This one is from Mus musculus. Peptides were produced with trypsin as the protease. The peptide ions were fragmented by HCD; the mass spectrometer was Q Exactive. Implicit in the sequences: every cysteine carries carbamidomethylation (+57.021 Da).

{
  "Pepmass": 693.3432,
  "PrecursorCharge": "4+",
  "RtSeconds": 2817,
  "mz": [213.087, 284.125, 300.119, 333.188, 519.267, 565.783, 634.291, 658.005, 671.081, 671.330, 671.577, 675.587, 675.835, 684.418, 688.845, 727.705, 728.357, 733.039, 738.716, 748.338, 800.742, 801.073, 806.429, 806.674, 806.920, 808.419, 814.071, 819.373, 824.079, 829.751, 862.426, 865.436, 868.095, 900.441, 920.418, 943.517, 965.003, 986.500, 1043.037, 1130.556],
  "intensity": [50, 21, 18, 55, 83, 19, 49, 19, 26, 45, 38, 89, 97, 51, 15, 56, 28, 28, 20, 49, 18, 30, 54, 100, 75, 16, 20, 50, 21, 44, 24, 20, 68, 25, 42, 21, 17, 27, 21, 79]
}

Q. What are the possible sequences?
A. APDSWEIK(+114.04)DNNKKPLTANDWASR - 95%

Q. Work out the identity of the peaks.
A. y3 333.188, y4 519.267, y5 634.291, y6 748.338, y7 819.373, y8 920.418, y10 1130.556, y10^2 565.783, y15^2 865.436, y16^2 986.500, y16^3 658.005, y17^2 1043.037, y18^3 738.716, y19^3 800.742, y20^3 829.751, y21^3 868.095, y22^3 900.441, y22^4 675.587, b3 284.125, prec-18^4 688.845, internal PD 213.087, internal PDS 300.119, y22^4 iso1 675.835, y19^3 iso1 801.073